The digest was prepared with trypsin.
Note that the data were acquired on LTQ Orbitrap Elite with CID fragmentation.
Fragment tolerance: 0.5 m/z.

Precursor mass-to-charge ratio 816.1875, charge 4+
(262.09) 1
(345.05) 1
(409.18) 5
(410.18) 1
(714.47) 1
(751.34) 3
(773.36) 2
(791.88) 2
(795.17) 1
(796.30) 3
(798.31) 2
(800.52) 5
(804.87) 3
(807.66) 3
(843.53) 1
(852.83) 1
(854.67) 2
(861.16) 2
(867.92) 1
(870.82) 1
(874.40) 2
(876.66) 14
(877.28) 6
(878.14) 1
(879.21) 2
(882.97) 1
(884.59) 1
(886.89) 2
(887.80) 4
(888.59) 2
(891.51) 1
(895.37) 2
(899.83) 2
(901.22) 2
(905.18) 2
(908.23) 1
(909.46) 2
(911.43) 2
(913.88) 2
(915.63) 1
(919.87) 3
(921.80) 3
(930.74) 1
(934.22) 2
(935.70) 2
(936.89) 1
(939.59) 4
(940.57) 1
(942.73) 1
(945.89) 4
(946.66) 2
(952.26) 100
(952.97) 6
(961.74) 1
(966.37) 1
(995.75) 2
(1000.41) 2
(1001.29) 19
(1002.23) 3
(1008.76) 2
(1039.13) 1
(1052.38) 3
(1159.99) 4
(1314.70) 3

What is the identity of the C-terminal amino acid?
K, lysine.

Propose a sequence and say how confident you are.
{"M(ox)NFPEPVISQSLEPFSKAEIEKLATALQK": "very strong, 99%"}

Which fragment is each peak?
952.26: y17++, 876.66: y24+++, 409.18: b3+, 887.80: y16++, 1159.99: y21++, 1314.70: y12+, 1052.38: y19++, 410.18: b3+ iso1